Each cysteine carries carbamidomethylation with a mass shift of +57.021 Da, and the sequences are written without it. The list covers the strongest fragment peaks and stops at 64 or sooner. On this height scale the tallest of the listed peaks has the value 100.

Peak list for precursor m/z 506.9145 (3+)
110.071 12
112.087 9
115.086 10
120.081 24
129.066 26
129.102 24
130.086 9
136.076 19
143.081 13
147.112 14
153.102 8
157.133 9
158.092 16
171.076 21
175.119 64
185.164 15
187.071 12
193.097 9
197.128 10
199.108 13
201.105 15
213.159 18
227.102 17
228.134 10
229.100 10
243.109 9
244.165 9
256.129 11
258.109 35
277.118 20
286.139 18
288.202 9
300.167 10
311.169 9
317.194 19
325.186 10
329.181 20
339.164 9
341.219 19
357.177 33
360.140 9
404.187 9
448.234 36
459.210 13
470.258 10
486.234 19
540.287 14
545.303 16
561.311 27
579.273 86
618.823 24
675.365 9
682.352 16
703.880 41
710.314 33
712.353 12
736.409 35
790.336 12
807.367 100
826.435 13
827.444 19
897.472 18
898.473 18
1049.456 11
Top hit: AGEVINQPMMMAAR [99%]
Calculated monoisotopic mass: 1517.7153 Da
Precursor error: +4.2 ppm
Bonds covered: 10 of 13
Measured neutral mass: 1517.722 Da
Residues the ladder does not order: A1-G2, N6-Q7
Annotation: y(1) +R at 175.12, y(3) +AA at 317.19, y(4) +M at 448.23, y(5) +M at 579.27, y(6) +M at 710.31, y(7) +P at 807.37, y(7)(2+) at 404.19, b(2) +AG at 129.07, b(3) +E at 258.11, b(4) +V at 357.18, b(5) +I at 470.26, y(1)-NH3 at 158.09, y(3)-NH3 at 300.17, y(7)-NH3 at 790.34, b(4)-H2O at 339.16, a(4) at 329.18, int AA-CO at 115.09, int AA at 143.08, int VI-CO at 185.16, int GE at 187.07, int PM-CO at 201.11, int VI at 213.16, int IN at 228.13, int PM at 229.10, int NQ at 243.11, int GEV at 286.14, int PMM at 360.14, imm(R-NH3) at 112.09

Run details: Source species: Homo sapiens. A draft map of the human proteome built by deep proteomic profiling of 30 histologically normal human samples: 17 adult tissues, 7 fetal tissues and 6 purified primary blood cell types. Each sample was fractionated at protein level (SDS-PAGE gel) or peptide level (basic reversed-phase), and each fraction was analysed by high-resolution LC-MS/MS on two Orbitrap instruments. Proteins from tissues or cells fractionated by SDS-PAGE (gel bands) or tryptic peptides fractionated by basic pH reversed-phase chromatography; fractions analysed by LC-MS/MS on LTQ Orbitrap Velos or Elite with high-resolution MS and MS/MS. Sample details: clinical group: histologically normal; time: adult; material: gallbladder; extract: basic reversed-phase peptide fractionation; method: basic reversed-phase fractionation, LTQ Orbitrap Elite; fraction: 10. Proteolytic enzyme: trypsin. The data were collected using HCD fragmentation.